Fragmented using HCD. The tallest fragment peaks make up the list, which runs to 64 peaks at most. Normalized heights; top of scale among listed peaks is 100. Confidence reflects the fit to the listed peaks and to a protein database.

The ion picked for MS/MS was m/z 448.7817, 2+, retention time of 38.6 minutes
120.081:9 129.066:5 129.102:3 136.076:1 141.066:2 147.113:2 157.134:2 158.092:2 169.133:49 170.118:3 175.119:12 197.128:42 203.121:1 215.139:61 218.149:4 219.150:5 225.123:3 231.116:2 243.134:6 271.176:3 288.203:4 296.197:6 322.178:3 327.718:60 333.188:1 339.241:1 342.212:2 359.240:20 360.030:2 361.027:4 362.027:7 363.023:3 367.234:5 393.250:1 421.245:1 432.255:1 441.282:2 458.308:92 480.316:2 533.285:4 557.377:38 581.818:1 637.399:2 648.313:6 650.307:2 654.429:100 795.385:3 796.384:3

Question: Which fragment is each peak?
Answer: 175.119 -> y1+, 288.203 -> y2+, 359.240 -> y3+, 458.308 -> y4+, 557.377 -> y5+, 654.429 -> y6+, 327.718 -> y6++, 243.134 -> b2+, 158.092 -> y1-NH3+, 271.176 -> y2-NH3+, 342.212 -> y3-NH3+, 441.282 -> y4-NH3+, 637.399 -> y6-NH3+, 225.123 -> b2-H2O+, 322.178 -> b3-H2O+, 421.245 -> b4-H2O+, 215.139 -> a2+, 169.133 -> int. PV-CO, 197.128 -> int. PV, 296.197 -> int. PVV, 367.234 -> int. PVVA, 480.316 -> int. PVVAI

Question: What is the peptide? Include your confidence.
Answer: EIPVVAIR (confidence 99%)

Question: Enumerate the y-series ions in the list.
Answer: y1, y2, y3, y4, y5 and y6.

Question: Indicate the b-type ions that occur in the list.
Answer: b2.